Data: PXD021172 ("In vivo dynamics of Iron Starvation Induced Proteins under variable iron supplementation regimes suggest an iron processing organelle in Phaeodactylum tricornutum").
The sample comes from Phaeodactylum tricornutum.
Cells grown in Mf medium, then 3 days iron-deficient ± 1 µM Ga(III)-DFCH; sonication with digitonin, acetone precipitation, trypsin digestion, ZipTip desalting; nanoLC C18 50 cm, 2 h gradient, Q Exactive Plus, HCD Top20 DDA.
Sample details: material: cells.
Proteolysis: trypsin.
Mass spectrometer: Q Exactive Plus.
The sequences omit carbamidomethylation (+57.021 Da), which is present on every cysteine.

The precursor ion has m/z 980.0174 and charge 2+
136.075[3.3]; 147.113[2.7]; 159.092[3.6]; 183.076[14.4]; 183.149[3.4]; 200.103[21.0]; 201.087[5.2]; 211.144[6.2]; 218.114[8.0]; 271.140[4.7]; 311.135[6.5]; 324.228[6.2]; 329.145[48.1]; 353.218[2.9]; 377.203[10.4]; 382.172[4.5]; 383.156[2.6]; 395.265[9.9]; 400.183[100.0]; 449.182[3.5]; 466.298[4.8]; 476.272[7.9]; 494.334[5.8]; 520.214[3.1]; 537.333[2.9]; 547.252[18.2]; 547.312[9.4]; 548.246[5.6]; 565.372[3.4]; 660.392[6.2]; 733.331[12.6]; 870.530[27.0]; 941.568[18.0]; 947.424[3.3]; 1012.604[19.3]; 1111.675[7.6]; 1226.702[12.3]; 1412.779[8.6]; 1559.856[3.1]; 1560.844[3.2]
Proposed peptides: {"[+42.0106]-SAQAFWDVAAPLIAVTEK": "confident, 99%"}
Formula: C91H139N21O27
Mass error: +2.7 ppm
Neutral mass: 1958.020 Da
Residues whose order the peaks leave open: S1-A2, P11-L12, T16-E17
Peak annotations:
* 147.113 = y1
* 377.203 = y3
* 476.272 = y4
* 547.312 = y5
* 660.392 = y6
* 870.530 = y8
* 941.568 = y9
* 1012.604 = y10
* 1111.675 = y11
* 1226.702 = y12
* 1412.779 = y13
* 1559.856 = y14
* 201.087 = b2
* 329.145 = b3
* 400.183 = b4
* 547.252 = b5
* 733.331 = b6
* 947.424 = b8
* 183.076 = b2-H2O
* 311.135 = b3-H2O
* 382.172 = b4-H2O
* 383.156 = b4-NH3
* 183.149 = internal-PL-CO
* 200.103 = internal-AQ
* 211.144 = internal-PL
* 271.140 = internal-AQA
* 324.228 = internal-PLI
* 353.218 = internal-AAPL
* 395.265 = internal-APLI
* 449.182 = internal-FWD
* 494.334 = internal-PLIAV
* 159.092 = immonium W